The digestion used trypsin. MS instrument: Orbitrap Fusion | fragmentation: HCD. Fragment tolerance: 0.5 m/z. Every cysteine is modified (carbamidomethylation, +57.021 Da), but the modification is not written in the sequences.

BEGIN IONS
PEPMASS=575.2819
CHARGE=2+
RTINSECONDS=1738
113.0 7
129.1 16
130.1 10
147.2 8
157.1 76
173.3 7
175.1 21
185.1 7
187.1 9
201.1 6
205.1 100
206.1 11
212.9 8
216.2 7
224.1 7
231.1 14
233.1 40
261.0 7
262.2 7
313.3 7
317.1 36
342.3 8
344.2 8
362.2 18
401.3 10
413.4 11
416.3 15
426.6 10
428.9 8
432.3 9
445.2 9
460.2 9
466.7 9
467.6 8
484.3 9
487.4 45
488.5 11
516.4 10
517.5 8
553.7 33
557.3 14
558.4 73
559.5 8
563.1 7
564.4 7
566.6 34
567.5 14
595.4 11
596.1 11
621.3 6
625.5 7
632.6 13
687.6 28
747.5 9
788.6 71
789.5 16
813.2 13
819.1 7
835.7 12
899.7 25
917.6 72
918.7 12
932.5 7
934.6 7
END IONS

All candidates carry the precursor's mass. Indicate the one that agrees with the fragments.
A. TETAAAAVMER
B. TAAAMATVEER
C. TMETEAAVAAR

Answer C: TMETEAAVAAR. How many b and y ions does each candidate match? 4 for A, 5 for B and 11 for C.

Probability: 99%
Ions assigned: 175.1 -> y1 | 317.1 -> y3 | 416.3 -> y4 | 487.4 -> y5 | 558.4 -> y6 | 687.6 -> y7 | 788.6 -> y8 | 917.6 -> y9 | 233.1 -> b2 | 362.2 -> b3 | 157.1 -> y1-H2O | 216.2 -> b2-NH3 | 445.2 -> b4-H2O | 205.1 -> a2 | 564.4 -> a5 | 344.2 -> b3-H2O or y7 2+ | 566.6 -> prec-H2O 2+ | 488.5 -> y5 M+1 | 559.5 -> y6 M+1 | 789.5 -> y8 M+1 | 918.7 -> y9 M+1